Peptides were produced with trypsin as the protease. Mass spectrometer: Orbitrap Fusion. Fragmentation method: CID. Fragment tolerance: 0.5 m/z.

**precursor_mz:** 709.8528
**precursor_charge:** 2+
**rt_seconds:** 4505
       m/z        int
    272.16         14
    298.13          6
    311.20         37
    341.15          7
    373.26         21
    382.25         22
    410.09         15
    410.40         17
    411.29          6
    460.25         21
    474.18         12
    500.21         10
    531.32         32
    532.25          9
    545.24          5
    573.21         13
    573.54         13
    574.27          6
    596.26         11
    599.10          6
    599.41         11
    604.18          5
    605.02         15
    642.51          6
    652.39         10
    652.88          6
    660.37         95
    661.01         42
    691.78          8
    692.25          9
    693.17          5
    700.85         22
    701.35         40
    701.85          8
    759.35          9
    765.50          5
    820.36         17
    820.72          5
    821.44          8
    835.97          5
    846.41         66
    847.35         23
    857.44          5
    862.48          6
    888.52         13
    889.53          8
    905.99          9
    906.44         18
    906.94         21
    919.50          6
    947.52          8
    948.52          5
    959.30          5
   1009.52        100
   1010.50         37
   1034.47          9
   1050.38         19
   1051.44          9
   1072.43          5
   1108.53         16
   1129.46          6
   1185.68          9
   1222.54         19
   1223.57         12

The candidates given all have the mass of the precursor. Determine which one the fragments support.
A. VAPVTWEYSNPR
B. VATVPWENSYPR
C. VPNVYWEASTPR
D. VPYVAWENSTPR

The answer is C, VPNVYWEASTPR. Compare the matched b and y ions: 3 for A, 4 for B, 15 for C and 8 for D.

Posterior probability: 99%
Interpreted peaks:
  272.16 y(2)
  373.26 y(3)
  460.25 y(4)
  531.32 y(5)
  660.37 y(6)
  846.41 y(7)
  1009.52 y(8)
  1108.53 y(9)
  1222.54 y(10)
  311.20 b(3)
  410.40 b(4)
  573.21 b(5)
  759.35 b(6)
  888.52 b(7)
  1129.46 b(10)-H2O
  382.25 a(4)
  545.24 a(5)
  701.35 parent-H2O++
  411.29 b(4) M+1
  532.25 y(5) M+1
  847.35 y(7) M+1
  889.53 b(7) M+1
  1010.50 y(8) M+1
  1223.57 y(10) M+1